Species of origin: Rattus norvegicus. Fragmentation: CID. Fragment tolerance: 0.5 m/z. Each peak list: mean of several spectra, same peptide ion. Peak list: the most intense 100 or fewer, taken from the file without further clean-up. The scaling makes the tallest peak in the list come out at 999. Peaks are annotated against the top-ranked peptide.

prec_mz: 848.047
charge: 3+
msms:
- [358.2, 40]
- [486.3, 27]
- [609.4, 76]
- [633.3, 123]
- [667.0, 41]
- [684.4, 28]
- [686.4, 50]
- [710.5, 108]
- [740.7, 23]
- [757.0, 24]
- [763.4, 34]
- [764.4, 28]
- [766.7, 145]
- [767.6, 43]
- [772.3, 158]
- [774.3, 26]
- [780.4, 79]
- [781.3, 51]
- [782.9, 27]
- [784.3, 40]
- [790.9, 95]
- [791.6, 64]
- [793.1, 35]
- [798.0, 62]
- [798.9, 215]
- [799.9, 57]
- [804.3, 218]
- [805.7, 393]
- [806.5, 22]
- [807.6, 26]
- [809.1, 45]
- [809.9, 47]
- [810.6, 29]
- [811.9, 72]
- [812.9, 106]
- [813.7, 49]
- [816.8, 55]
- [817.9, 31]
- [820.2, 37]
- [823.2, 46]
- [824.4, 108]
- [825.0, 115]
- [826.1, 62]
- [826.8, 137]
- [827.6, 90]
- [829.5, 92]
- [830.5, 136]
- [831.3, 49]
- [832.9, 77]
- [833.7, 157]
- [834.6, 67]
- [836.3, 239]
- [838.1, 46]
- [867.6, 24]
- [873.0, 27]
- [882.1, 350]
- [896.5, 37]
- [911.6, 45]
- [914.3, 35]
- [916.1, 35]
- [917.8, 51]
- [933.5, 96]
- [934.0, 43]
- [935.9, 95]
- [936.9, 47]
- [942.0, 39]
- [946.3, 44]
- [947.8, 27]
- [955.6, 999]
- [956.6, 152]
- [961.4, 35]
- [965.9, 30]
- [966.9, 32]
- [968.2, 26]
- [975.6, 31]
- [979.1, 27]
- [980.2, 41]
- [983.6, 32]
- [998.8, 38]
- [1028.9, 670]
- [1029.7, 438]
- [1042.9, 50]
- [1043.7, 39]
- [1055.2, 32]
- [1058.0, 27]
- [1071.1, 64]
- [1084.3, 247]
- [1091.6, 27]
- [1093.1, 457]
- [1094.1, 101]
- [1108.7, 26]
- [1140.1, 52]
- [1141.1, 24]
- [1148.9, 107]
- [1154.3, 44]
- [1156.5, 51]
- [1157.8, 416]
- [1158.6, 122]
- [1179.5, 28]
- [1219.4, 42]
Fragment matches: y8 (896.5), y9 +S (983.6), y13^2+ (710.5), y16^2+ +DDL (882.1), y17^2+ +F (955.6), y18^2+ +F (1028.9), y19^2+ +Q (1093.1), y20^2+ +E (1157.8), y20^3+ (772.3), b3 +DLE (358.2), b4 +Q (486.3), b5 +F (633.3)
Proposed peptide: DLEQFFDDLSDSFSGTEPEVHK 99%
Calculated monoisotopic mass: 2541.1183 Da; Share of listed intensity explained: 35%; Protein: Anaphase-promoting complex subunit 5 (Anapc5, A1L1K3); Protein's organism: Rattus norvegicus